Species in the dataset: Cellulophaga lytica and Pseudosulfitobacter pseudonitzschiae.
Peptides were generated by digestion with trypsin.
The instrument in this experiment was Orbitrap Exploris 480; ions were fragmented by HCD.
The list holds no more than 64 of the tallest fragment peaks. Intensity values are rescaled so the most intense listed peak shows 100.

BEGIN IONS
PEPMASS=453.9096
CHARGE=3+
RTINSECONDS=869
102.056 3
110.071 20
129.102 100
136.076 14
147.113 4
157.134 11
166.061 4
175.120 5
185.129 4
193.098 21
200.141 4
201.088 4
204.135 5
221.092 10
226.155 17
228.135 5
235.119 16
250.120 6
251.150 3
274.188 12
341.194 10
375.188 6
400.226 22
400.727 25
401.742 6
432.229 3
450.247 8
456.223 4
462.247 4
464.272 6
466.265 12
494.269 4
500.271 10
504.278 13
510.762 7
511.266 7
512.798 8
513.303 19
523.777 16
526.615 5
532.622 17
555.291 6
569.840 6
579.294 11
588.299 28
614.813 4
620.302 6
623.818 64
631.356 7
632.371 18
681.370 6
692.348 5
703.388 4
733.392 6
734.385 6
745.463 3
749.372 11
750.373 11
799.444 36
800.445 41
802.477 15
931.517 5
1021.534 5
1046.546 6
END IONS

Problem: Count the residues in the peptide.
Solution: 12 residues in total.

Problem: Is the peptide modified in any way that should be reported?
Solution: No modifications to list.

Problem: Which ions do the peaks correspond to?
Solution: y1 +R (175.120), y2 +V (274.188), y4 +TE (504.278), y5 +K (632.371), y6 +I (745.463), y7 +G (802.477), y7^2+ (401.742), y8 +E (931.517), y8^2+ (466.265), y9 +D (1046.546), y9^2+ (523.777), y10^2+ +E (588.299), y11^2+ +A (623.818), b2 +IA (185.129), y10-18^2+ (579.294), y11-18^2+ (614.813), a2 (157.134), immonium E (102.056)

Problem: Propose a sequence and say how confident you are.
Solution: IAEDEGIKTEVR, probability 99%
Further peaks fit a co-eluting peptide: SKPHLNIGTIGHVDHGK (4+), giving y1 (147.113), y2 (204.135), y3 (341.194), b4 (450.247), y4 (456.223), y5 (555.291), y6 (692.348), y7 (749.372)